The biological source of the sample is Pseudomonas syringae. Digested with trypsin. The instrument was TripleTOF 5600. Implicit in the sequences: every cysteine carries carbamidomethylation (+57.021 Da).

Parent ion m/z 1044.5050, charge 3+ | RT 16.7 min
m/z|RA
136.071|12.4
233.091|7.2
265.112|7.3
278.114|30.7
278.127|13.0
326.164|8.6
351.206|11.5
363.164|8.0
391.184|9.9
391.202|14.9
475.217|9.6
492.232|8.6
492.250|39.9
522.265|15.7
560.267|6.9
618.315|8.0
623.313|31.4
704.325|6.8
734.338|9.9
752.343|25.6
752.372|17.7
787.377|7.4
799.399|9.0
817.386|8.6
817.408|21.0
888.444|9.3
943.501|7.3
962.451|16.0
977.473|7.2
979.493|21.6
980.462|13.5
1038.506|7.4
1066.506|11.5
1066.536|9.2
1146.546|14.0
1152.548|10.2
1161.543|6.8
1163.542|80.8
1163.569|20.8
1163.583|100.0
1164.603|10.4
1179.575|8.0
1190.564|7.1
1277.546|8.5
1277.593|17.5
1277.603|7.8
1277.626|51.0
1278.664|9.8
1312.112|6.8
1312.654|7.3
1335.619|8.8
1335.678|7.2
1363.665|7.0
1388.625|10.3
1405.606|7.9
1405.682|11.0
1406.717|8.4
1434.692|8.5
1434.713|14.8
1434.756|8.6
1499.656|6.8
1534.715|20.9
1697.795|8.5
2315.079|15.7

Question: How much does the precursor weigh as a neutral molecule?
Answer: Subtract 1.00728 from the m/z and multiply the result by 3: 3130.493 Da.

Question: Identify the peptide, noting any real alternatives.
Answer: YNITPEVYAQVGVYEQNPSNLETGNGFK (almost certain, 99%)

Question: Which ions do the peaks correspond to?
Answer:
  351.21 y3
  522.27 y5
  623.31 y6
  752.34 y7
  979.49 y9
  1066.51 y10
  1163.57 y11
  1277.60 y12
  1405.68 y13
  1534.72 y14
  1697.80 y15
  2315.08 y21
  278.11 b2
  391.20 b3
  492.25 b4
  817.41 b7
  980.46 b8
  1179.58 b10
  1335.68 b12
  1434.71 b13
  734.34 y7-H2O
  1146.55 y11-NH3
  1388.63 y13-NH3
  1312.11 y24-NH3++
  475.22 b4-NH3
  799.40 b7-H2O
  962.45 b8-H2O
  1161.54 b10-H2O
  1038.51 precursor-H2O+++
  363.16 YAQ internal

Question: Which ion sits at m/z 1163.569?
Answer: At m/z 1163.569: y11, corresponding to the last 11 residues (PSNLETGNGFK), charge 1+.